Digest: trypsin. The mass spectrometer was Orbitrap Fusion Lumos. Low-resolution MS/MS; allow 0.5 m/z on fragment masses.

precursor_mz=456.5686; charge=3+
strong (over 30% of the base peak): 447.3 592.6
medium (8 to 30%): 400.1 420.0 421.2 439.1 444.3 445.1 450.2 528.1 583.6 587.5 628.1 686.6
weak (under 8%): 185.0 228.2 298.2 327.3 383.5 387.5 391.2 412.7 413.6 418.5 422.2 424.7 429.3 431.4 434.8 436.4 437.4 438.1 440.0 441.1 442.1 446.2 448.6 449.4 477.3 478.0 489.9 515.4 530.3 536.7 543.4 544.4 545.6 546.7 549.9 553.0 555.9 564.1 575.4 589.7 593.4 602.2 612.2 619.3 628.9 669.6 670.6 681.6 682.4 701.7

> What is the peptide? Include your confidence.
  LAETDSRPEPPR: 0.90

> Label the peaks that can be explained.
{"y10(2+)": 592.6, "y11(2+)": 628.1, "y9(2+)": 528.1, "y7(2+)": 420.0, "b5": 530.3}

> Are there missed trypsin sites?
No site was missed.

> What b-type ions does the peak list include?
b5.

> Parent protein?
Rab family GTPase (Rab8b-1, D8QS43), residues 181 to 192.